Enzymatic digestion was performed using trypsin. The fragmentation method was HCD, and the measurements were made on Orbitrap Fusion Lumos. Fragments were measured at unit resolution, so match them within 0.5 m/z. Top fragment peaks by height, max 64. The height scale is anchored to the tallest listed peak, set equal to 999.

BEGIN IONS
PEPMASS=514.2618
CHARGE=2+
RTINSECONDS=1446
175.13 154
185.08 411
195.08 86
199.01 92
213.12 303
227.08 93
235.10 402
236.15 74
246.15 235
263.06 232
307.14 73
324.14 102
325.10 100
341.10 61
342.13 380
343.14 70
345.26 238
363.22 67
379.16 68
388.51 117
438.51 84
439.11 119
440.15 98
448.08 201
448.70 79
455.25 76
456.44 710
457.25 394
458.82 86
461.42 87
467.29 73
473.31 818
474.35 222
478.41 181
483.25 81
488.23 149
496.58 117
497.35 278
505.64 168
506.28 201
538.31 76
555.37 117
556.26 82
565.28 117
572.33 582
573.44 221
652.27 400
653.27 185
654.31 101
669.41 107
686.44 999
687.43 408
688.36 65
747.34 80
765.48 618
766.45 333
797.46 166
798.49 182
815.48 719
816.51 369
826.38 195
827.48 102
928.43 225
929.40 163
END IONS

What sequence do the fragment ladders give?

The neutral mass calculated from the precursor m/z 514.2618 and charge 2+ is 1026.509 Da.

y ions, from the C-terminus, starting at water plus a proton (19.018):
y1 175.13: +156.11 = R
y2 246.15: +71.02 = A
y3 345.26: +99.11 = V
y4 473.31: +128.05 = K/Q
y5 572.33: +99.02 = V
y6 686.44: +114.11 = N
y7 815.48: +129.04 = E
Going from the last y ion to the whole peptide (MH+): 212.04 = possibly D + P, or L/I + V

The b-ion series, read from the N-terminus, with a start of 1.007 (one proton):
b2 213.12: +212.11 = possibly D + P, or L/I + V
b3 342.13: +129.01 = E

Combined: [212.11 Da]ENV(K/Q)VAR. These steps give only the mass of each gap.

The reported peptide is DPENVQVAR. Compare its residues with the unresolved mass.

- DP: calculated 212.080, observed 212.11
Its calculated mass is 1026.509 Da, and the precursor gives 1026.509.

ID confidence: 99%
Peak identities: y1 = 175.13, a2 = 185.08, b2-18 = 195.08, b2 = 213.12, y2 = 246.15, b3-18 = 324.14, b3 = 342.13, y3 = 345.26, b4-17 = 439.11, y4-18 = 455.25, y4 = 473.31, y4 iso1 = 474.35, b5-17 = 538.31, y5-17 or b5 = 555.37, y5 = 572.33, y5 iso1 = 573.44, y6-17 = 669.41, y6 = 686.44, y6 iso1 = 687.43, y7-18 = 797.46, y7-17 = 798.49, y7 = 815.48, y7 iso1 = 816.51